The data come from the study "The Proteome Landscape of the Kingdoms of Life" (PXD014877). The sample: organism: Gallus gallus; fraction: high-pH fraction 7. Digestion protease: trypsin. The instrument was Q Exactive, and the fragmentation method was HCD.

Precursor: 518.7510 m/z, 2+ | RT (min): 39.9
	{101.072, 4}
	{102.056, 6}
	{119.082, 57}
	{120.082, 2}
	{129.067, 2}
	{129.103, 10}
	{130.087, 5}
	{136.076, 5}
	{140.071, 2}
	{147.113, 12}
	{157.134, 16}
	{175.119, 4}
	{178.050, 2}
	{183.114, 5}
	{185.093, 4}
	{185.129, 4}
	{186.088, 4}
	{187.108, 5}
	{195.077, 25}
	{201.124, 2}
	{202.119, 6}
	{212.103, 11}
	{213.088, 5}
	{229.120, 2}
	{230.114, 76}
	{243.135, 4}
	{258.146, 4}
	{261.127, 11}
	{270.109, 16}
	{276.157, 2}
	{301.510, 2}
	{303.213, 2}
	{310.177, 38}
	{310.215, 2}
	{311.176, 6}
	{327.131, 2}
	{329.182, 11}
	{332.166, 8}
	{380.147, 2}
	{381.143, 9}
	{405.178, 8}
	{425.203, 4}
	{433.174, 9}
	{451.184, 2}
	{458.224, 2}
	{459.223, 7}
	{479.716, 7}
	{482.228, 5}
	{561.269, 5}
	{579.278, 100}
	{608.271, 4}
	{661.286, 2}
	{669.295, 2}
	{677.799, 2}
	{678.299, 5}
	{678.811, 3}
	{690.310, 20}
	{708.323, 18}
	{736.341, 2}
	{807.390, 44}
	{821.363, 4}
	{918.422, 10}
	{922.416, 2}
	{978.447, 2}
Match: TQVEPGDYK
Assignment confidence: almost certain
Precursor error: +0.2 ppm; Share of listed intensity explained: 65%; Cleavages seen: 7 of 8; Neutral mass: 1035.487 Da
Interpreted peaks:
ion	m/z
y1	147.113
y2	310.177
y3	425.203
y4	482.228
y5	579.278
y6	708.323
y7	807.390
b2	230.114
b3	329.182
b4	458.224
y1-H2O	129.103
y1-NH3	130.087
y5-H2O	561.269
y6-H2O	690.310
y8-NH3	918.422
y8-H2O 2+	459.223
b2-H2O	212.103
b2-NH3	213.088
a2	202.119
int(VE-CO)	201.124
int(VE)	229.120
int(PGD)	270.109
int(PGDY)	433.174
imm Q	101.072
imm E	102.056
imm Y	136.076